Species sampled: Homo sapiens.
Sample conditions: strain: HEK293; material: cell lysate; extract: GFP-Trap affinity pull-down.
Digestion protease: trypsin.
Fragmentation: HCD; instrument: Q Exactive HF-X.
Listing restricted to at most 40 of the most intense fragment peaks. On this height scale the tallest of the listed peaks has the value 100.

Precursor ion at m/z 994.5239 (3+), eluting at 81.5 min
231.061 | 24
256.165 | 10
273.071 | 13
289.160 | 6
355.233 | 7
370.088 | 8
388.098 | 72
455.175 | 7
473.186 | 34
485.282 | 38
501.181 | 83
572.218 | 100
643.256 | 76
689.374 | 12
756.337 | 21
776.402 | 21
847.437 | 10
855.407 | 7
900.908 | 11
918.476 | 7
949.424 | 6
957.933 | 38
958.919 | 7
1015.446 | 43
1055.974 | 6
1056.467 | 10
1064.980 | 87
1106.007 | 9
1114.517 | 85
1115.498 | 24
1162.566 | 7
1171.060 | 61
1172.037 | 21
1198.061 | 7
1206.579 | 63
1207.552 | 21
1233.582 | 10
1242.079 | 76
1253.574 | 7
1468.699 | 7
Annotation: -
Best candidate: LVEGILHAPDAGWGNLVYVVNYPKDNK
Confidence in the match: 50%
Could also be: something else 50%
Neutral mass: 2980.550 Da